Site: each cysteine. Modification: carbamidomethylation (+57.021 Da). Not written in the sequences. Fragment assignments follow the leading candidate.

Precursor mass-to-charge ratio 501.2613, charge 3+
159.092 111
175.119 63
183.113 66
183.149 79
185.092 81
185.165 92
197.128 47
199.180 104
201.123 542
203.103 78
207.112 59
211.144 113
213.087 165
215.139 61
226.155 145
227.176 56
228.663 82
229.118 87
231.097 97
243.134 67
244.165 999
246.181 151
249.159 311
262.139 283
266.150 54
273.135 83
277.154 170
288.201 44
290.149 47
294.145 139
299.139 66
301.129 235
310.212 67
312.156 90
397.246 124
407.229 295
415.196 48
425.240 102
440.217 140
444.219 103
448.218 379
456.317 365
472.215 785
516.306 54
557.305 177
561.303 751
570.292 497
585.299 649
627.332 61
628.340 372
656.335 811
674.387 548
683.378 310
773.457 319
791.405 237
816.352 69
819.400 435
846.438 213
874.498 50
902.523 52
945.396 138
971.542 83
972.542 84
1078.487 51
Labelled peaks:
| m/z | ion |
|---|---|
| 244.165 | y2+ |
| 656.335 | b6+ |
| 472.215 | b4+ |
| 585.299 | b5+ |
| 570.292 | y4+ |
| 819.400 | b7+ |
| 628.340 | a6+ |
| 683.378 | y5+ |
| 407.229 | y3+ |
| 791.405 | a7+ |
| 846.438 | y6+ |
| 557.305 | a5+ |
| 226.155 | y2-H2O+ |
| 440.217 | YIY internal |
| 444.219 | a4+ |
Matches:
1) REGELAYIYYPK (prob. 0.99)
Theoretical neutral mass: 1500.7613 Da; Precursor mass error: +0.5 ppm; Explained intensity: 47%; Bond coverage: 7 of 11; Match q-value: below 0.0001; Protein match: Valine--tRNA ligase (valS, O67411); Stretches of unproven order: R1-E4, P11-K12
Likely also present: DLYHTGEEVPIVK [z=3] - b2+ 229.118, y2+ 246.181, y4+ 456.317, b7+ 816.352, b8+ 945.396, y9+ 971.542

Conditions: The specimen is from Aquifex aeolicus. The sample: strain: VF5; material: cells; medium: SME mineral medium with thiosulfate under H2/CO2; time: late exponential phase; extract: total protein extract (5% SDS), S-Trap digestion. enzyme=trypsin. Fragmentation: HCD; instrument: Q Exactive.